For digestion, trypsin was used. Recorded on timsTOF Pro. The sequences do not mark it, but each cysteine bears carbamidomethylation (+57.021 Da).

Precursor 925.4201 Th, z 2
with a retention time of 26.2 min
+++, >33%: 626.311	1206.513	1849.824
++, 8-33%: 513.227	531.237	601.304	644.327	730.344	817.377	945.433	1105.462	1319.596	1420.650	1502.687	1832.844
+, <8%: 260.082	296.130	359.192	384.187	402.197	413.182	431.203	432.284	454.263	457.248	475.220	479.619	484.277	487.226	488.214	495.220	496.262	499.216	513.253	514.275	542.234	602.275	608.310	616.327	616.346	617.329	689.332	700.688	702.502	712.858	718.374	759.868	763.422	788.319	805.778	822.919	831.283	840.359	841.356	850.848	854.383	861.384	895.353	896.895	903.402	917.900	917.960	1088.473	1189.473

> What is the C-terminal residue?
Arginine, symbol R.

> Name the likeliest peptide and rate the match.
AGDSVTITCQSESGPQGR
Estimated confidence: 0.99

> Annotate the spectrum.
- 457.248: y4
- 514.275: y5
- 601.304: y6
- 730.344: y7
- 817.377: y8
- 945.433: y9
- 1105.462: y10
- 1206.513: y11
- 1319.596: y12
- 1420.650: y13
- 861.384: y16++
- 531.237: b6
- 644.327: b7
- 1189.473: y11-NH3
- 1502.687: y14-NH3
- 513.227: b6-H2O
- 626.311: b7-H2O
- 616.327: a7
- 1849.824: prec

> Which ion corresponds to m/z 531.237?
The ion b6 gives the peak at m/z 531.237; it corresponds to the first 6 residues (AGDSVT), charge 1+.

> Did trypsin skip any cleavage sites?
Zero.

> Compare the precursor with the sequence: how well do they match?
m/z calculated: 925.4209. Resulting error: -0.8 ppm.

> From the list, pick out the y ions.
y4, y5, y6, y7, y8, y9, y10, y11, y12, y13 and y16.